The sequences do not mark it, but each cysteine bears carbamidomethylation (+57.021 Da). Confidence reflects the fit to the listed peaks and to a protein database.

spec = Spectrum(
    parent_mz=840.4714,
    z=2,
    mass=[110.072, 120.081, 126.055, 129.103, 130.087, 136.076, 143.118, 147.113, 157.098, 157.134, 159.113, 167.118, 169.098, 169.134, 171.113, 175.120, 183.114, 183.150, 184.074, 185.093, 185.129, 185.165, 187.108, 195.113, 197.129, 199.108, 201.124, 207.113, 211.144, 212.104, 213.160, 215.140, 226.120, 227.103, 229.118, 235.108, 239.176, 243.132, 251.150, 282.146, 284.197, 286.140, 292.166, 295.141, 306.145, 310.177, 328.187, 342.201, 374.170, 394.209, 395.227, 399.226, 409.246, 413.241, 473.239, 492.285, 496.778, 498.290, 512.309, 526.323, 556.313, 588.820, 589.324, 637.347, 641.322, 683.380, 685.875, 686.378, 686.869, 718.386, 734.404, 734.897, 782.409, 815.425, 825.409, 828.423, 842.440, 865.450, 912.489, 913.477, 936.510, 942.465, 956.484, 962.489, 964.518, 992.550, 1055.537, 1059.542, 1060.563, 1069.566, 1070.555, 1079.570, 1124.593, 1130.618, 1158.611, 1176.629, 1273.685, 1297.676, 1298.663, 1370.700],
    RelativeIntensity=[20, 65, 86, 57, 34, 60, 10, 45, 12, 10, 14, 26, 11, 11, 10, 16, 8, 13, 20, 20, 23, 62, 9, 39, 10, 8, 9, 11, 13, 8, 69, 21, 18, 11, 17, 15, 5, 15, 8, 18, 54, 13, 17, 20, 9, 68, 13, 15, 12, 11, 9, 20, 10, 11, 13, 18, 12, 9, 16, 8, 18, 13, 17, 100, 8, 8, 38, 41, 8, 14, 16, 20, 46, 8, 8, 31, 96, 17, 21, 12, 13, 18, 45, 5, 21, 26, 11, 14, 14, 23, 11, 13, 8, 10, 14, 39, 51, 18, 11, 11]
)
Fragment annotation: 120.081: imm F, 129.103: y1-H2O, 130.087: y1-NH3, 136.076: imm Y, 147.113: y1, 185.165: a2, 213.160: b2, 282.146: internal PPS, 292.166: y2-H2O, 310.177: y2, 374.170: internal PEF, 395.227: internal PSPL, 409.246: y3, 473.239: internal PEFV, 492.285: internal PPSPL, 496.778: y8++, 556.313: y4, 588.820: y10++, 589.324: y10++ isotope, 637.347: y11++, 683.380: internal PLPEFV, 685.875: y12++, 686.378: y12++ isotope, 734.404: y13++, 782.409: y6, 992.550: y8, 1079.570: y9, 1176.629: y10, 1273.685: y11
Candidates, best first:
* VIPPPPSPLPEFVYK | 0.99
Mods: none; Elemental formula: C84H126N16O20; Error: -3.1 ppm; Intensity explained: 45%; Bond coverage: 11 of 14; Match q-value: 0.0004; Protein: DUF952 domain-containing protein (NCU06653, Q7S7A8); Residues: 2-16; Taxon: Neurospora crassa; Residues the ladder does not order: V1-I2, P8-L9, P10-E11

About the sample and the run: Organism of origin: Neurospora crassa. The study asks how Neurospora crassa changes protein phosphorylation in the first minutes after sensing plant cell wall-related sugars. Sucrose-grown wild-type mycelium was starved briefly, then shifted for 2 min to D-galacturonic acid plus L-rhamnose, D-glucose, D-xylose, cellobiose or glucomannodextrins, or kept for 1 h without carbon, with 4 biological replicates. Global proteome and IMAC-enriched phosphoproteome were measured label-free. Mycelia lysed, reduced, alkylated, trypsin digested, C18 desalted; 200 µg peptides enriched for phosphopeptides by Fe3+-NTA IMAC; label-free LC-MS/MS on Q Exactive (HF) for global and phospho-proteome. Protease: trypsin.